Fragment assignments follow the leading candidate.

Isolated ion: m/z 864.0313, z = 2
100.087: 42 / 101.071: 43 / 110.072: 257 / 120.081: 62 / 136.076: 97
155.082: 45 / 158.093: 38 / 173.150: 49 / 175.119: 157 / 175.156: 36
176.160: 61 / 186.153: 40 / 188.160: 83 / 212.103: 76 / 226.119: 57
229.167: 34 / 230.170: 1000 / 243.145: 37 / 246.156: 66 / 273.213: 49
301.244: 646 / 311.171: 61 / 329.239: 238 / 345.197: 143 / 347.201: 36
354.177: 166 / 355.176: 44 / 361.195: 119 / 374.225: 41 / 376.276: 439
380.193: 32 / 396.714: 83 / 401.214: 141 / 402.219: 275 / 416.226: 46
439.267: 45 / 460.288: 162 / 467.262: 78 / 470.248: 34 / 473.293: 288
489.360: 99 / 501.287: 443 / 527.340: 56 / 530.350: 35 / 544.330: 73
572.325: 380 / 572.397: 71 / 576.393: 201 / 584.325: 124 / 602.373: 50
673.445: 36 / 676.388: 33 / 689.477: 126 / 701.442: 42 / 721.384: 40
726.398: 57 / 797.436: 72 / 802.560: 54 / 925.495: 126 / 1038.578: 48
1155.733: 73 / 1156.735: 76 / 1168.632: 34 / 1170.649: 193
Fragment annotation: 376.28 = y(1) +K[TMT6plex] | 489.36 = y(2) +I | 576.39 = y(3) +S | 689.48 = y(4) +L | 802.56 = y(5) +I | 1155.73 = y(9) | 345.20 = b(1) +[TMT6plex]-N[Deamidated] | 402.22 = b(2) +G | 501.29 = b(3) +V | 572.33 = b(4) +A | 726.40 = b(6) +PG | 797.44 = b(7) +A | 925.50 = b(8) +Q | 1038.58 = b(9) +I | 374.23 = a(2) | 473.29 = a(3) | 544.33 = a(4) | 226.12 = internal APG | 354.18 = internal PGAQ | 467.26 = internal PGAQI | 101.07 = immonium Q | 230.17 = cleaved tag | 1156.74 = y(9)+i
Candidate: [TMT6plex]-N[Deamidated]GVAPGAQILSIK[TMT6plex], 0.99
Modifications: a TMT 6/10/11-plex tag on the N-terminus, deamidation on N1 and a TMT 6/10/11-plex tag on K13 | Chemical formula: C72[13C]8H137N17[15N]2O22 | Matched intensity: 55% | Bonds covered: 11 of 12 | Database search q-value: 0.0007 | Precursor neutral mass: 1726.048 Da

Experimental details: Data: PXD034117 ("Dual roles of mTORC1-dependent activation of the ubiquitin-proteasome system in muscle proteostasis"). The analysed material came from Mus musculus. The sample: material: skeletal muscle. Digest: trypsin. Mass spectrometer: Q Exactive HF.